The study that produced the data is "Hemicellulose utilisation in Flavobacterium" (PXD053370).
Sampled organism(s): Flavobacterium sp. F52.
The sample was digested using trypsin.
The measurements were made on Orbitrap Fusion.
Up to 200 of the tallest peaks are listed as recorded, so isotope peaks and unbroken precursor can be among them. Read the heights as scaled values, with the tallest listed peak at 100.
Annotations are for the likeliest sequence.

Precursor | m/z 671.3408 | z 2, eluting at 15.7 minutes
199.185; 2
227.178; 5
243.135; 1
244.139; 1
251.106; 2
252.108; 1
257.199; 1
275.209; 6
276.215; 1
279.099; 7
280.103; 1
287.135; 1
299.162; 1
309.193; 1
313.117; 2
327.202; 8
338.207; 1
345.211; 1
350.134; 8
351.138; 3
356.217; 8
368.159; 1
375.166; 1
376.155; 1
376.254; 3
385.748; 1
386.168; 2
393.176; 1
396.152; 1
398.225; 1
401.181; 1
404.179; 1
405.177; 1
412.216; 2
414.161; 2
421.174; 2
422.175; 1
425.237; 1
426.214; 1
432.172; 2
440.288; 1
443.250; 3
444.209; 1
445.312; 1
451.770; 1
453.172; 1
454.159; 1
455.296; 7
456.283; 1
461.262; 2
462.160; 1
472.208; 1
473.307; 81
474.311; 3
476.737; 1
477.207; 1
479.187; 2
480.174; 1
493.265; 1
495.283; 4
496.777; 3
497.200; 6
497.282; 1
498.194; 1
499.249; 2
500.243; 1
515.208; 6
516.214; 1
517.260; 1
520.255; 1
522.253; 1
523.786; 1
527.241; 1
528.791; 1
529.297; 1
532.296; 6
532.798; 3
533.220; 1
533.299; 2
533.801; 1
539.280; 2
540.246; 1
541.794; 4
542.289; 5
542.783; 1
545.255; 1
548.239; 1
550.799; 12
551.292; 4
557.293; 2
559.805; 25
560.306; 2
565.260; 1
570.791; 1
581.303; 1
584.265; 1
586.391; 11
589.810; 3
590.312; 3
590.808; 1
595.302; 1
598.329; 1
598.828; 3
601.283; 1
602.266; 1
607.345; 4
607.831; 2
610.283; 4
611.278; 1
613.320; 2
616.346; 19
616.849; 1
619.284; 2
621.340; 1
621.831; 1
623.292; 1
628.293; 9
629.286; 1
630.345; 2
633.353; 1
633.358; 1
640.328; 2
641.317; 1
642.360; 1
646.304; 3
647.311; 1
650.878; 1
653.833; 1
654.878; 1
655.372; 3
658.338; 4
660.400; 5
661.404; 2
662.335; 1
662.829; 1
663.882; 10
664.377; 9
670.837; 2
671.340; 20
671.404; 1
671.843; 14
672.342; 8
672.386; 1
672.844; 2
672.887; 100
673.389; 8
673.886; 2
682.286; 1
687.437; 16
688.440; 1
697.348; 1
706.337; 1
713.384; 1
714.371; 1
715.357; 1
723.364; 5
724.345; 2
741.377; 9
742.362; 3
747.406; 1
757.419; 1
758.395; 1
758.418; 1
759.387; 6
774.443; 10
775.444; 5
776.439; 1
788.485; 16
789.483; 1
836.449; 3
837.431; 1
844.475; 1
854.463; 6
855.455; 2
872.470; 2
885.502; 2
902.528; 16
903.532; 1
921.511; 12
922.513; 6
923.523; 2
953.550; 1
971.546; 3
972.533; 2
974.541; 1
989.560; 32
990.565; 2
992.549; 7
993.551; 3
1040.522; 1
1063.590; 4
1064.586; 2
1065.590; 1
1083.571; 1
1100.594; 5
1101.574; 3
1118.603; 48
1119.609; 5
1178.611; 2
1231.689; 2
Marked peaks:
| m/z | ion |
|---|---|
| 275.209 | y2 +KK |
| 445.312 | y4 +AV |
| 660.400 | y6 +SQ |
| 774.443 | y7 +N |
| 921.511 | y8 +F |
| 461.262 | y8++ |
| 992.549 | y9 +A |
| 496.777 | y9++ |
| 1063.590 | y10 +A |
| 532.296 | y10++ |
| 1178.611 | y11 +D |
| 589.810 | y11++ |
| 279.099 | b2 +YD |
| 350.134 | b3 +A |
| 421.174 | b4 +A |
| 682.286 | b6 +FN |
| 257.199 | y2-H2O |
| 757.419 | y7-NH3 |
| 974.541 | y9-H2O |
| 523.786 | y10-NH3++ |
| 581.303 | y11-NH3++ |
| 251.106 | a2 |
| 393.176 | a4 |
| 662.335 | precursor-H2O++ |
| 662.829 | precursor-NH3++ |
| 671.340 | precursor++ |
| 276.215 | y2 isotope |
| 280.103 | b2 isotope |
| 351.138 | b3 isotope |
| 422.175 | b4 isotope |
| 497.282 | y9++ isotope |
| 532.798 | y10++ isotope |
| 533.299 | y10++ 2nd isotope |
| 533.801 | y10++ 3rd isotope |
| 590.312 | y11++ isotope |
| 590.808 | y11++ 2nd isotope |
| 661.404 | y6 isotope |
| 671.843 | precursor++ isotope |
| 672.342 | precursor++ 2nd isotope |
| 672.844 | precursor++ 3rd isotope |
| 775.444 | y7 isotope |
| 922.513 | y8 isotope |
| 923.523 | y8 2nd isotope |
| 993.551 | y9 isotope |
| 1064.586 | y10 isotope |
| 1065.590 | y10 2nd isotope |
Candidate sequences:
* YDAAFNSQAVKK: 0.90
Matched intensity: 20%
Bonds covered: 8 of 11
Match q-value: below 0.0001
Neutral mass: 1340.667 Da